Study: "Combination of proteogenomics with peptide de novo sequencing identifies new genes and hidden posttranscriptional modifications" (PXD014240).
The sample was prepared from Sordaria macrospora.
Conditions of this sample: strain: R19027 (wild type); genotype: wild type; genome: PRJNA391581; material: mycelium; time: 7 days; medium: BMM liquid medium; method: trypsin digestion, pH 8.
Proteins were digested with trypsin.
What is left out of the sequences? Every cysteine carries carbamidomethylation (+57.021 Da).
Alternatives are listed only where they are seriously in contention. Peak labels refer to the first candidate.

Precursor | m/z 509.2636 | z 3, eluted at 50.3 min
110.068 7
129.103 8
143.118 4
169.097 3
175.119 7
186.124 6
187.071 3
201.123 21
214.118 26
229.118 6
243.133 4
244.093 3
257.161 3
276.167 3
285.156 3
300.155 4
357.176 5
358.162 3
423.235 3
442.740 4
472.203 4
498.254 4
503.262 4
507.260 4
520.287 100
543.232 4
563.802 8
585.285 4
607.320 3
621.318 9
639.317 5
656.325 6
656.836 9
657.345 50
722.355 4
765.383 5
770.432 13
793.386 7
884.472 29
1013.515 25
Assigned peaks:
- 175.12: y1
- 186.12: a3
- 187.07: int(AD)
- 201.12: int(DI-CO)
- 214.12: b3
- 229.12: int(DI)
- 243.13: int(IE)
- 244.09: int(EN)
- 257.16: a4
- 276.17: y2
- 285.16: b4
- 300.16: int(ADI)
- 357.18: int(IEN)
- 358.16: int(DIE)
- 423.24: y3
- 442.74: y7++
- 472.20: int(DIEN)
- 498.25: y8-H2O++
- 503.26: precursor-H2O+++
- 507.26: y8++
- 520.29: y4
- 563.80: y9++
- 621.32: y10++
- 656.84: y11++
- 657.35: y5
- 770.43: y6
- 884.47: y7
- 1013.52: y8
Putative IDs: {"GGVADIENLHPFTR": "99%"}
Modified residues: none
Formula: C67H104N20O21
Theoretical neutral mass: 1524.7685 Da
Intensity explained: 86%
Backbone bonds with an ion: 11 of 13
Organism: Sordaria macrospora
Measured neutral mass: 1524.769 Da